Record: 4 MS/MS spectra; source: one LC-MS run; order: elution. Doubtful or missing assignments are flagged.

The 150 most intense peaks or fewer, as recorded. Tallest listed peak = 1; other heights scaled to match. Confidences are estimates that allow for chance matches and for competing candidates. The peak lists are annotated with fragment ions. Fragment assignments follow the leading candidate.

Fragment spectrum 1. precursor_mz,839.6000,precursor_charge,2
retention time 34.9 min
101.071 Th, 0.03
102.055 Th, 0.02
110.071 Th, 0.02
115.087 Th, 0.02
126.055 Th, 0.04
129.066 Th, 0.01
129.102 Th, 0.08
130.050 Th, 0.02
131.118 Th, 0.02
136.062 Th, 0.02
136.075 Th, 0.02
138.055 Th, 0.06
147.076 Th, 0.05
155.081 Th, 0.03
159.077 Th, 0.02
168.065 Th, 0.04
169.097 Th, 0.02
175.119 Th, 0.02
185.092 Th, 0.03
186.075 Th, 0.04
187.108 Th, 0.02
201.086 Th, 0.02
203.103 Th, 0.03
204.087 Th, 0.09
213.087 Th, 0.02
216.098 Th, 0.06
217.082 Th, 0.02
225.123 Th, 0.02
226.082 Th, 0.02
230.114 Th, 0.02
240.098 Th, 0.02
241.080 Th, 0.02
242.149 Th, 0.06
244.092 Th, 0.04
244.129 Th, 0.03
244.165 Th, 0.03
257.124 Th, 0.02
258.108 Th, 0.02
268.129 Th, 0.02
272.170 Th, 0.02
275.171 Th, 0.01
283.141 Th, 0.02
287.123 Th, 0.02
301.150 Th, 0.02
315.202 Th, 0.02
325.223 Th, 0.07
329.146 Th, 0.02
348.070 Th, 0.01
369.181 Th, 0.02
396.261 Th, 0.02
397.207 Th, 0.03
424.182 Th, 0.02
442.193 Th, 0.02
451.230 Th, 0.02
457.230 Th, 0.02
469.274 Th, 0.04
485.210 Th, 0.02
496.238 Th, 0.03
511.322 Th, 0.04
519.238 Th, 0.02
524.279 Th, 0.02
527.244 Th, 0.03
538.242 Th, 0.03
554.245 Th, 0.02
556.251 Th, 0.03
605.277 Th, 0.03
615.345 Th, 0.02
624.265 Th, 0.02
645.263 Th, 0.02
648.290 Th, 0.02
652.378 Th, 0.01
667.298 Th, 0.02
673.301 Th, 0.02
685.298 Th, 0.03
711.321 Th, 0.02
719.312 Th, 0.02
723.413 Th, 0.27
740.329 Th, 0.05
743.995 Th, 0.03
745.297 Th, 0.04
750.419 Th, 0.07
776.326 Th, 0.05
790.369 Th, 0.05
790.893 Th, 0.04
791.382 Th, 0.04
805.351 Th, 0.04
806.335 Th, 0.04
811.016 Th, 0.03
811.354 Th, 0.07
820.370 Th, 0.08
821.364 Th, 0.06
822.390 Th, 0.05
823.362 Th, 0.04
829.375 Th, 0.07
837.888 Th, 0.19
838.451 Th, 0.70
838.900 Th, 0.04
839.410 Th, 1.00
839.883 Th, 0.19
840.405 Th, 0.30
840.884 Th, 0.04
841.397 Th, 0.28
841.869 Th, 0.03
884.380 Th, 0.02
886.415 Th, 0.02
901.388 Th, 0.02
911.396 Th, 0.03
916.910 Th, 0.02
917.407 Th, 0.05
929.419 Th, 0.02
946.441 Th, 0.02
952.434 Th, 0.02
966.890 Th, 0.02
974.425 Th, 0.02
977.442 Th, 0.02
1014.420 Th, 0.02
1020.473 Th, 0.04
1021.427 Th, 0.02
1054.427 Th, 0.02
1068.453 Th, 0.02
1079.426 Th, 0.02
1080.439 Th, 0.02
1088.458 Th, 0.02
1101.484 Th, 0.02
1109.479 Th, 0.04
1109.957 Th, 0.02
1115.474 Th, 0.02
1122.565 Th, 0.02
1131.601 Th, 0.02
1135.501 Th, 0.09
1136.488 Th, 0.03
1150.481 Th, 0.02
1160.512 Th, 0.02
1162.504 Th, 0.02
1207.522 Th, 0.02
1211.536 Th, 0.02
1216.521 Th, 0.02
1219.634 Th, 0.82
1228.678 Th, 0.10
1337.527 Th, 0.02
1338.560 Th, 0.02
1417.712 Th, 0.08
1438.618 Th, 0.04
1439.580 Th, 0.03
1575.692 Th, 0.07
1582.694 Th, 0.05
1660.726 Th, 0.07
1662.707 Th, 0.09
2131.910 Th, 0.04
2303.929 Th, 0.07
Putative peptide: no peptide assigned
Measured neutral mass: 1677.185 Da

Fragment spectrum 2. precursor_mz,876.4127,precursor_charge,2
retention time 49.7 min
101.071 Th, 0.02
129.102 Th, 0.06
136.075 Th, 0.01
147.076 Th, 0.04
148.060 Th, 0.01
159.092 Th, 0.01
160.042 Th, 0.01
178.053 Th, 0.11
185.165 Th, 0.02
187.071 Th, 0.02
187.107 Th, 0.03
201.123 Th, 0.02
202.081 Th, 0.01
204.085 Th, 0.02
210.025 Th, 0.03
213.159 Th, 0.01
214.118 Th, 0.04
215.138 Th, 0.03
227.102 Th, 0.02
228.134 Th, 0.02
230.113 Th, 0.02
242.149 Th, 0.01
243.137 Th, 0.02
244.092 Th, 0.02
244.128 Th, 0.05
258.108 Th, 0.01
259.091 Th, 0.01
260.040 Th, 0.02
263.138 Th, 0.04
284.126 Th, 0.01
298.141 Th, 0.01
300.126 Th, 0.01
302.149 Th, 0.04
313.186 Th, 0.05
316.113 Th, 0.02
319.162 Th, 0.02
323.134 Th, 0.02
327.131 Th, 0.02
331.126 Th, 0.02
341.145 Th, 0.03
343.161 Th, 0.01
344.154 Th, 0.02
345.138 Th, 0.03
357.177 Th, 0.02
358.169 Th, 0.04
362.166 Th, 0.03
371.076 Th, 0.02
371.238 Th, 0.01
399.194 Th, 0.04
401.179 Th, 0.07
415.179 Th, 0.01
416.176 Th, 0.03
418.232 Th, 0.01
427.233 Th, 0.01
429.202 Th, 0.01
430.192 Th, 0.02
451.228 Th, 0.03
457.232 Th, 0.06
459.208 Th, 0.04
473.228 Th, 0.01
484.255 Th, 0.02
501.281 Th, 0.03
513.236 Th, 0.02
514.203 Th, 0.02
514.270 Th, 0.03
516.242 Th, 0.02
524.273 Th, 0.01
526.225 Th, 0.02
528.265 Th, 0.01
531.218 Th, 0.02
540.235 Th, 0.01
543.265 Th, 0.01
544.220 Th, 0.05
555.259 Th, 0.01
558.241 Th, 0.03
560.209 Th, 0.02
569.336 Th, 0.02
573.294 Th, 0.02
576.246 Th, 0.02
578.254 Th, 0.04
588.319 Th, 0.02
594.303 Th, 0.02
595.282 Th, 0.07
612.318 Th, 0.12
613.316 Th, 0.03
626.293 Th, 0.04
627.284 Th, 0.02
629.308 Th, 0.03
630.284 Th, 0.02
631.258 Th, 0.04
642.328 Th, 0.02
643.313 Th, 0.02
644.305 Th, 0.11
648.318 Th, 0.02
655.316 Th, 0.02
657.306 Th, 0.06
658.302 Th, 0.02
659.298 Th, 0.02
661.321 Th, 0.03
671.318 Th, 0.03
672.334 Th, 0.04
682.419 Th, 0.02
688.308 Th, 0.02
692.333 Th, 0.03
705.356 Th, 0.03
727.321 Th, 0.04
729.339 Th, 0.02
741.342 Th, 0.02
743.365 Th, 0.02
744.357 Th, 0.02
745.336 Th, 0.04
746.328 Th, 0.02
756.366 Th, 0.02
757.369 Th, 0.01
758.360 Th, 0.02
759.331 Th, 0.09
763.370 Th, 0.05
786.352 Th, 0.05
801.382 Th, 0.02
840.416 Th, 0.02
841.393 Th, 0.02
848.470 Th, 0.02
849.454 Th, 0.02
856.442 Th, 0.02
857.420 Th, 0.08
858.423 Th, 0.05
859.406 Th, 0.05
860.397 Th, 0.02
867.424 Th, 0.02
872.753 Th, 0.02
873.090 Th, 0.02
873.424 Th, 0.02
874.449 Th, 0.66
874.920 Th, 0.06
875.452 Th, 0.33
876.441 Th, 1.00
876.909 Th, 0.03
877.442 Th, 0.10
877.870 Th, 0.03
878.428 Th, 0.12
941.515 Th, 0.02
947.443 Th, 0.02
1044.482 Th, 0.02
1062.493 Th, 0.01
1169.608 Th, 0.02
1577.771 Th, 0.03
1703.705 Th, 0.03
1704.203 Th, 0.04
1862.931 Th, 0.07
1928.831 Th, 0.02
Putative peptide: unidentified
Measured neutral mass: 1750.811 Da

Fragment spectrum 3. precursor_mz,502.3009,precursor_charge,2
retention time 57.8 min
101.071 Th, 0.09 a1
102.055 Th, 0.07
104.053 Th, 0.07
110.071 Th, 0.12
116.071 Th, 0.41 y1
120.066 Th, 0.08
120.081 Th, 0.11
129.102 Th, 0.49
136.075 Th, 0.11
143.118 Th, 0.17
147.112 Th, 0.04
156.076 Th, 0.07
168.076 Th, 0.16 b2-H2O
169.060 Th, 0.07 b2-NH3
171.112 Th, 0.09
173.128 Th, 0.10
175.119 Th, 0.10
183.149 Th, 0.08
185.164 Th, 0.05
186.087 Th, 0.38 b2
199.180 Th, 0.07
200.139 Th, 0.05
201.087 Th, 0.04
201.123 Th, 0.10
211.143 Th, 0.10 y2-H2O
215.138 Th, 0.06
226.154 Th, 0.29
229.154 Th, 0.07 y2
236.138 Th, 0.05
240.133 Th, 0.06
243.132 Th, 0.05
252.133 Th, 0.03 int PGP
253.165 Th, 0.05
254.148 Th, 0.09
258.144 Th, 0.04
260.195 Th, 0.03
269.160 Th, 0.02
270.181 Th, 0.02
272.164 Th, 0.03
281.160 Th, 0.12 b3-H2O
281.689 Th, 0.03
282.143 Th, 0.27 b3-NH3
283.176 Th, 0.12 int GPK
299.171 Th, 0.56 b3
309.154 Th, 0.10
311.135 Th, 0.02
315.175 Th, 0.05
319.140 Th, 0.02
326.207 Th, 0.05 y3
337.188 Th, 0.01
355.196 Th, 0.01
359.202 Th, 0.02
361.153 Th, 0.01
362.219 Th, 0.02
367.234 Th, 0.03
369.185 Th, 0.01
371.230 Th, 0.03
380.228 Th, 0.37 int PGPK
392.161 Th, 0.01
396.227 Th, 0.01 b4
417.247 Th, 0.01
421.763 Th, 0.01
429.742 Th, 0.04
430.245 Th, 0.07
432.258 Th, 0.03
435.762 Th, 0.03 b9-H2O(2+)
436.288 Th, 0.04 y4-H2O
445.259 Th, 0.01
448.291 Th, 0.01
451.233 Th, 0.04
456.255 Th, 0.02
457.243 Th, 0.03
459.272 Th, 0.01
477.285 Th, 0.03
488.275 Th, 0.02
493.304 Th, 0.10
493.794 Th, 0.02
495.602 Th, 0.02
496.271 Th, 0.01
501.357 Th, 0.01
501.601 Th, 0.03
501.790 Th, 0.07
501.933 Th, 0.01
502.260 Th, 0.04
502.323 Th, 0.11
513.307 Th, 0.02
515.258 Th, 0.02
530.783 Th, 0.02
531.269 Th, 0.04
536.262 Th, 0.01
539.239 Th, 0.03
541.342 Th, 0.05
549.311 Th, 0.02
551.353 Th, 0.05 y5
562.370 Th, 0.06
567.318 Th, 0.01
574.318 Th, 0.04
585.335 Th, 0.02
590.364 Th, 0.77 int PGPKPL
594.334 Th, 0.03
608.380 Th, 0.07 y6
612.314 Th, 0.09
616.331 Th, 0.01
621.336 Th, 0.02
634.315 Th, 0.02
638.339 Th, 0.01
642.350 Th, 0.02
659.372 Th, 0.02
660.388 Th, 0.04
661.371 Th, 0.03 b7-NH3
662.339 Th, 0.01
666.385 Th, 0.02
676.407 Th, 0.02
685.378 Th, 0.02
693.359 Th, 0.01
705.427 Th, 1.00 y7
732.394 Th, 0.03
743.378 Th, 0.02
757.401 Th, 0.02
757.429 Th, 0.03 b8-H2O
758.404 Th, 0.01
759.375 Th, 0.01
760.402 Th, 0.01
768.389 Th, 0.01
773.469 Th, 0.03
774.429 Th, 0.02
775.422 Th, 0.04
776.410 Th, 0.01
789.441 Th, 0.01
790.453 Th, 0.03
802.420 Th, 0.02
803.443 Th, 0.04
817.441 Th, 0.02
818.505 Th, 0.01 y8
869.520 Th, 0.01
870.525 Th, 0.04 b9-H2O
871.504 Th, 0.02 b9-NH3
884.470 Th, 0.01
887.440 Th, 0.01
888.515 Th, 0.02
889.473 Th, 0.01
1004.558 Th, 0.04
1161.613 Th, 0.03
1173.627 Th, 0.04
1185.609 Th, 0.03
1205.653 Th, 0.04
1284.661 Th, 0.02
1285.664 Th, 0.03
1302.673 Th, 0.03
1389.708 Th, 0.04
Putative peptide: QGIPGPKPLP
Conf.: very strong, 98%
Runners-up: none in contention
Explained intensity: 48% | Measured neutral mass: 1002.587 Da

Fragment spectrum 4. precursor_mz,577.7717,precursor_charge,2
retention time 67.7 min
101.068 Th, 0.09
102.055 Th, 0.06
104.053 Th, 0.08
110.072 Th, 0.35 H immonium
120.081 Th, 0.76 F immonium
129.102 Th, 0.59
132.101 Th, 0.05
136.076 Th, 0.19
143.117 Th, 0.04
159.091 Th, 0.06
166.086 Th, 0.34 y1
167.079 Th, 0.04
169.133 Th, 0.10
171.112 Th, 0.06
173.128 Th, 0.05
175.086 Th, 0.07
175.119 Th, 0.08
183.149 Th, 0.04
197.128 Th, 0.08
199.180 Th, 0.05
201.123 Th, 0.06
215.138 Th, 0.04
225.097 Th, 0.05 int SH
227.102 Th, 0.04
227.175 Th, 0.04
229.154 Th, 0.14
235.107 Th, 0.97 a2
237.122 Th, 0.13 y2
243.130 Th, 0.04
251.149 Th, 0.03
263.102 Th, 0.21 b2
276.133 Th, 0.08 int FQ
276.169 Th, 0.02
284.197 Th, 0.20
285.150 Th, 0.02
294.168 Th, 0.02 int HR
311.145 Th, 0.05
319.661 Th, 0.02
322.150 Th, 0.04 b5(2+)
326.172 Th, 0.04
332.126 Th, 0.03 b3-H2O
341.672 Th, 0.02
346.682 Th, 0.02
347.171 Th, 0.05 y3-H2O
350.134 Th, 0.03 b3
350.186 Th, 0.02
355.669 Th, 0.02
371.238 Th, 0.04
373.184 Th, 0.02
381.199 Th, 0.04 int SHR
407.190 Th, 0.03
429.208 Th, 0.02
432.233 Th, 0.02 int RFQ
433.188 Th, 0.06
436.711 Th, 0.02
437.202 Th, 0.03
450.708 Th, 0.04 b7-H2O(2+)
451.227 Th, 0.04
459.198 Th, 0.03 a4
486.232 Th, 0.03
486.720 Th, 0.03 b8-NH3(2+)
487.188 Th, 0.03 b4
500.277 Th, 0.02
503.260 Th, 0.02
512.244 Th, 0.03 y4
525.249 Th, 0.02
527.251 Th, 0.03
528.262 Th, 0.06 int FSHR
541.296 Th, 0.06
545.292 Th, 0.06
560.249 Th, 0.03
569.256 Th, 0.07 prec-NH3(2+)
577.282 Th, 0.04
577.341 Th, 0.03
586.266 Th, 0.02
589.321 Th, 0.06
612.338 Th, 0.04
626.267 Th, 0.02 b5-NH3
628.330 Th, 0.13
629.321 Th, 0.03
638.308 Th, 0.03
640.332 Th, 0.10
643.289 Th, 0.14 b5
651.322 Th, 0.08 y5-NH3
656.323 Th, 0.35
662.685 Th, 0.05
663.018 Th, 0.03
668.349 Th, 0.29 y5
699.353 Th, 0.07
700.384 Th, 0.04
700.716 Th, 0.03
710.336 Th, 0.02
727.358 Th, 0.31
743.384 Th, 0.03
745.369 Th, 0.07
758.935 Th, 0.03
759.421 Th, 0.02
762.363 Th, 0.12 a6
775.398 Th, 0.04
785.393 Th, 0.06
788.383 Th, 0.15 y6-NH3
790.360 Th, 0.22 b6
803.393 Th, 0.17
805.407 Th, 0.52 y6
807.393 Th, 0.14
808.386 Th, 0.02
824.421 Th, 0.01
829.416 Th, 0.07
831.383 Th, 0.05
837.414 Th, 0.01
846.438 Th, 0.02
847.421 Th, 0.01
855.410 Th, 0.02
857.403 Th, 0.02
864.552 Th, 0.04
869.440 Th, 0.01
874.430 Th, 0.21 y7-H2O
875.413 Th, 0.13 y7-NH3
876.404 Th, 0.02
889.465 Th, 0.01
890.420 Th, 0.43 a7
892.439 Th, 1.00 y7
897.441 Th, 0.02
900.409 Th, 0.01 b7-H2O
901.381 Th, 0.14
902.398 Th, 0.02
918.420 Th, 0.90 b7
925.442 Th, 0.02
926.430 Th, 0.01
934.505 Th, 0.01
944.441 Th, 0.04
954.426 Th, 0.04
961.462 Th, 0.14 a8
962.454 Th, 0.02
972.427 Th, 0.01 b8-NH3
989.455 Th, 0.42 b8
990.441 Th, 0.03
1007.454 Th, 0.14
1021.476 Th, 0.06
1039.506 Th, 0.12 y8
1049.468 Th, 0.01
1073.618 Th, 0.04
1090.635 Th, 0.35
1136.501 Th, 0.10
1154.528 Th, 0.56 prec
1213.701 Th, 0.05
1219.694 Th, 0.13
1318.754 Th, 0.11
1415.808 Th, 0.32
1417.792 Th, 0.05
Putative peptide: DFSHRFQAF
Conf.: very strong, 99%
Runners-up: none in contention
Explained intensity: 56% | Taxon: Mus musculus | Measured neutral mass: 1153.529 Da

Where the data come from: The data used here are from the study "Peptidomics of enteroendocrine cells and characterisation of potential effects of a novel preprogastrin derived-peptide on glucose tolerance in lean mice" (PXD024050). The material is from Mus musculus. No protease step here; the peptides were measured undigested. For these measurements the instrument was Q Exactive.